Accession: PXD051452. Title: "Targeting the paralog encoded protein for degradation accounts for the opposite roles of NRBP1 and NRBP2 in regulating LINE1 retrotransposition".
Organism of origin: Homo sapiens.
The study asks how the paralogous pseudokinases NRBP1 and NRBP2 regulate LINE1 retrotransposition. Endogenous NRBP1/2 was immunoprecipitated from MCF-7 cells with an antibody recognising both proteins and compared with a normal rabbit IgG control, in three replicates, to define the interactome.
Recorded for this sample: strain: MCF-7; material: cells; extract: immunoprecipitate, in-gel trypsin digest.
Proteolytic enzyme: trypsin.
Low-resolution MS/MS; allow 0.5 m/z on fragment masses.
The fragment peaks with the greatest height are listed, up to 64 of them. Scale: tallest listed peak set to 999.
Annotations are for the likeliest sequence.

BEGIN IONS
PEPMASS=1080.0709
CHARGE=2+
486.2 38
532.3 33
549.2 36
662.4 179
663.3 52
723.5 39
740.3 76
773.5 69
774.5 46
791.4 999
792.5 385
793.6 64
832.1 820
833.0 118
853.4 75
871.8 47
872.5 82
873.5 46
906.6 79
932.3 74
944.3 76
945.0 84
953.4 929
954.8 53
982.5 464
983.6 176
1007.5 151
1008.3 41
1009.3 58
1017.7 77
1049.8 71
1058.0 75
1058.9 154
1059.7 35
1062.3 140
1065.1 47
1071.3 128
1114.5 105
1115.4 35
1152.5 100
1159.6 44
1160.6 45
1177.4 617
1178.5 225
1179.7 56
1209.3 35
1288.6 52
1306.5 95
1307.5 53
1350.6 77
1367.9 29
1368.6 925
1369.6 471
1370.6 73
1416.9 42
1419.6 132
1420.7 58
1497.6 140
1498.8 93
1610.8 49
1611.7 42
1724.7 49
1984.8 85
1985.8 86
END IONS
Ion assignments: 532.3 [y4-NH3] | 549.2 [y4] | 662.4 [y5] | 663.3 [y5 isotope] | 740.3 [b6] | 791.4 [y6] | 792.5 [y6 isotope] | 832.1 [y14++] | 853.4 [b7] | 906.6 [y7] | 953.4 [y16++] | 982.5 [b8] | 983.6 [b8 isotope] | 1007.5 [y8] | 1008.3 [y8 isotope] | 1071.3 [prec-H2O++] | 1152.5 [b10] | 1159.6 [y10-H2O] | 1160.6 [y10-NH3] | 1177.4 [y10] | 1178.5 [y10 isotope] | 1288.6 [y11-H2O] | 1306.5 [y11] | 1307.5 [y11 isotope] | 1350.6 [b12-H2O] | 1368.6 [b12] | 1369.6 [b12 isotope] | 1419.6 [y12] | 1420.7 [y12 isotope] | 1497.6 [b13] | 1498.8 [b13 isotope] | 1610.8 [b14] | 1611.7 [b14 isotope] | 1724.7 [b15] | 1984.8 [b17] | 1985.8 [b17 isotope]
Proposed peptides:
1. [Delta:H(2)C(2)]-VELESRLEGLTDEINFLR, 0.85
Precursor mass error: +0.1 ppm
Bond coverage: 12 of 17
From protein: Keratin, type II cytoskeletal 8 (KRT8, P05787)
Observed mass: 2158.127 Da
Residues the ladder does not order: V1-E2, L3-E4, S5-R6, G9-L10, F16-L17